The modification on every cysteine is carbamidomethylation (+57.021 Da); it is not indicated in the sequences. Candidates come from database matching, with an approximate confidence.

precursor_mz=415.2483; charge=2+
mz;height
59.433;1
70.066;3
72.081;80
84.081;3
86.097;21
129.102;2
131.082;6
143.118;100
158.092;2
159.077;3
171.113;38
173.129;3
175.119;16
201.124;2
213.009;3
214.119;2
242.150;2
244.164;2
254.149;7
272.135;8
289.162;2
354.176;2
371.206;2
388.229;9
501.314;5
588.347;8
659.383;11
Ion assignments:
y1 +R 175.119
y2 +N 289.162
y3 +V 388.229
y4 +I 501.314
y5 +S 588.347
y6 +A 659.383
b2 +AV 171.113
b3 +A 242.150
y1-17 158.092
y2-17 272.135
y3-17 371.206
a2 143.118
int(AS-28) 131.082
int(AS) 159.077
int(SI-28) 173.129
int(SI) 201.124
int(VN) 214.119
imm. V 72.081
imm. L/I 86.097
Assignment: AVASIVNR, near certain
Modifications: none | Chemical formula: C35H64N12O11 | Share of listed intensity explained: 93% | Bonds covered: 6 of 7 | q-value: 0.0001

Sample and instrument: The sample under study is from Microbacterium sp. LEw-1055. Conditions of this sample: strain: Viu22. Digestion protease: trypsin. The mass spectrometer was Q Exactive HF.